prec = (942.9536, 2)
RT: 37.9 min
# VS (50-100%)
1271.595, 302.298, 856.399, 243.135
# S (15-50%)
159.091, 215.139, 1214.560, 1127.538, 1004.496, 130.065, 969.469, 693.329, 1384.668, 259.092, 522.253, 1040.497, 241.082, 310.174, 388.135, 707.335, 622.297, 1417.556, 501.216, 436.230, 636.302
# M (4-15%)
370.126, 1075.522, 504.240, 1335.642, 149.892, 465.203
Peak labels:
mz,ion
436.23,y3 +NFR
622.30,y5 +GE
693.33,y6 +A
856.40,y7 +Y
969.47,y8 +I
1040.50,y9 +A
1127.54,y10 +S
1214.56,y11 +S
1271.60,y12 +G
636.30,y12(2+)
1384.67,y13 +L
243.14,b2 +IE
501.22,b4 +EE
215.14,a2
241.08,int(EE-H2O)
259.09,int(EE)
370.13,int(EEE-H2O)
388.14,int(EEE)
Proposed sequence: IEEELGSSAIYAGENFR
Reliability: confident, 99%
Chemical formula: C82H125N21O30 | Calculated monoisotopic mass: 1883.8901 Da | Intensity explained: 64% | Backbone bonds with an ion: 11 of 16 | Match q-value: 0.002 | Neutral mass: 1883.893 Da | Residues the ladder does not order: I1-E2, G13-E14, N15-R17

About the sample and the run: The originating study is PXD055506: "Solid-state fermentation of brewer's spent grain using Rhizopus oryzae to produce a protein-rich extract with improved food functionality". Organisms in this study: Hordeum vulgare and Rhizopus arrhizus. Recorded for this sample: treatment: solid-state fermentation with Rhizopus oryzae; material: brewer's spent grain. Enzymatic digestion was performed using trypsin. Fragmentation: HCD; instrument: Q Exactive HF.